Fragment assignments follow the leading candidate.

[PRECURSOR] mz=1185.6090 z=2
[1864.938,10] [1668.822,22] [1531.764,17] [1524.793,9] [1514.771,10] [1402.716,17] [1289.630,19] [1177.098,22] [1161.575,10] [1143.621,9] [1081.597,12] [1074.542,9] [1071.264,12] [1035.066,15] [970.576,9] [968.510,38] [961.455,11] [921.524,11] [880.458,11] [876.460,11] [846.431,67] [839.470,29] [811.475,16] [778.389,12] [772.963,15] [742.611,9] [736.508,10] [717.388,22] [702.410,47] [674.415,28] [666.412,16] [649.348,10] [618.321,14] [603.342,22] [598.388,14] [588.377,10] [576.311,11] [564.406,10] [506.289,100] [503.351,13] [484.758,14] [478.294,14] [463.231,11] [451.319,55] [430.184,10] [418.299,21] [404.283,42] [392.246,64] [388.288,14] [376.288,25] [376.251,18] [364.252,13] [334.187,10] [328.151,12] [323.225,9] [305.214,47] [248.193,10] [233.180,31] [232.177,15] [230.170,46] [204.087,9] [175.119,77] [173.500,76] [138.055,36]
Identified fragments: 506.29 -> b2+; 175.12 -> y1+; 846.43 -> y7+; 392.25 -> b1+; 305.21 -> whole tag; 702.41 -> b4+; 968.51 -> b6+; 839.47 -> b5+; 674.42 -> a4+; 603.34 -> b3+; 1668.82 -> y14+; 1177.10 -> p-NH3++; 717.39 -> y6+; 1289.63 -> y11+; 1531.76 -> y13+; 1402.72 -> y12+; 811.48 -> a5+; 618.32 -> y5+; 478.29 -> a2+; 364.25 -> a1+; 1081.60 -> b7+; 961.46 -> y8+; 576.31 -> internal PVHEI; 463.23 -> internal PVHE; 334.19 -> internal PVH; 1161.58 -> y10+; 1864.94 -> y16+; 1524.79 -> b11+; 1074.54 -> y9+
Candidate peptides:
1. (+304.21)-SNPVHEIQSLDEVTNLDR (almost certain)
Modifications: a TMTpro tag on the N-terminus
Chemical formula: C94[13C]7H165N27[15N]2O36
Theoretical neutral mass: 2369.2148 Da
Mass error: -4.8 ppm
Bond coverage: 14 of 17
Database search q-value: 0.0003
Precursor neutral mass: 2369.203 Da
Order not fixed by the main ion series: T14-D17

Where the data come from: organism=Rattus norvegicus. Recorded for this sample: material: whole brain. The proteins had been digested by trypsin. Spectra from Orbitrap Fusion, fragmentation method HCD.